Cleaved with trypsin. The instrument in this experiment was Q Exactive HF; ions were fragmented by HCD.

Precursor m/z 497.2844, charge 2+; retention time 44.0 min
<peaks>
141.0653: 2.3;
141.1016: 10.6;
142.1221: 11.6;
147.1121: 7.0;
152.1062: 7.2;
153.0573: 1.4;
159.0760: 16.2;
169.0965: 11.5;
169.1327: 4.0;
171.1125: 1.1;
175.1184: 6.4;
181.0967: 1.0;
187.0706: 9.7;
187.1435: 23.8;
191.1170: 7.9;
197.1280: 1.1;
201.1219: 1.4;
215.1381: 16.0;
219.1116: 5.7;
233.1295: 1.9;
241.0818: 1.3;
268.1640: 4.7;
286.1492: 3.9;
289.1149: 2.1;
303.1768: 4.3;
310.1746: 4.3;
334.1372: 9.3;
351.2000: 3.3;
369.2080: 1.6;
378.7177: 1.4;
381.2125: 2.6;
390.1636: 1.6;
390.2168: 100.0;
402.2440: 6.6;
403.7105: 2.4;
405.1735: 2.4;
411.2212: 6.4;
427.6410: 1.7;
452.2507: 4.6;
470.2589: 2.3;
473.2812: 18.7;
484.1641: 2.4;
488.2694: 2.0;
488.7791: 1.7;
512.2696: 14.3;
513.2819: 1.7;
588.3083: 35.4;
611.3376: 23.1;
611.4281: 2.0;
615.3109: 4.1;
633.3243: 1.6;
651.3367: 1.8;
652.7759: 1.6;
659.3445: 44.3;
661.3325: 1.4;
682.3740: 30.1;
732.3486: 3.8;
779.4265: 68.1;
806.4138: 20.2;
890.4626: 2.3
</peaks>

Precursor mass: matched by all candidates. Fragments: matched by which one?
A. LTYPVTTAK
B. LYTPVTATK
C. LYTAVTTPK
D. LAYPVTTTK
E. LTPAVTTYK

Answer: E, LTPAVTTYK. b and y ions matched to peaks: 4 for A, 1 for B, 1 for C, 1 for D and 9 for E.

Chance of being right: 0.99
Peaks accounted for: internal-PA-CO at 141.10; y1 at 147.11; internal-PA at 169.10; internal-AV at 171.11; a2 at 187.14; b2-H2O at 197.13; internal-VT at 201.12; b2 at 215.14; internal-PAV at 268.16; y2 at 310.17; y7-H2O^2 at 381.21; y7^2 at 390.22; y3 at 411.22; internal-PAVTT at 470.26; y4 at 512.27; y5 at 611.34; internal-PAVTTY at 633.32; y6 at 682.37; y7 at 779.43